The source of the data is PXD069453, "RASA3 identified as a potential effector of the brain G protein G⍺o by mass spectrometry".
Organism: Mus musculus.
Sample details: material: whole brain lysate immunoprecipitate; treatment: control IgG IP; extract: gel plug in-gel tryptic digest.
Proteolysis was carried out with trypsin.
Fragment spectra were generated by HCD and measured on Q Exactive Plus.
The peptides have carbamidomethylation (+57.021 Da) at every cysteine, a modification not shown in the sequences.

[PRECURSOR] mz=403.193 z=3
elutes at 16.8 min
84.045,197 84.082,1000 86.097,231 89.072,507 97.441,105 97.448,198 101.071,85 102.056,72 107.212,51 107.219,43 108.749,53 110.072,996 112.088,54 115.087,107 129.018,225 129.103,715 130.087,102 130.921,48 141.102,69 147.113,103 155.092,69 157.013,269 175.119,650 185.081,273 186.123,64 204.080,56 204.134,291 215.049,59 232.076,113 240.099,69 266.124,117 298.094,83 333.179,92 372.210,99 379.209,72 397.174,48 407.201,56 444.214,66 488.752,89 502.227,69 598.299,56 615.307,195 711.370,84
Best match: ACHQLHQEGK - very strong, 99%
Calculated mass: 1206.5564 Da; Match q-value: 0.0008; Protein match: Aflatoxin B1 aldehyde reductase member 2 (Akr7a2, Q8CG76); Position in protein: 163-172; Protein's organism: Mus musculus; Residues the ladder does not order: A1-C2, H3-Q4, H6-Q7
Ion assignments:
  84.05 immonium E-H2O
  84.08 immonium K-NH3
  86.10 immonium L/I
  101.07 immonium Q
  102.06 immonium E
  110.07 immonium H
  129.10 y1-H2O
  130.09 y1-NH3
  147.11 y1
  186.12 y2-H2O
  204.08 a2
  204.13 y2
  232.08 b2
  240.10 b4-H2O++
  333.18 y3
  379.21 internal HQL
  444.21 y4-NH3
  488.75 y8++
  598.30 y5
  711.37 y6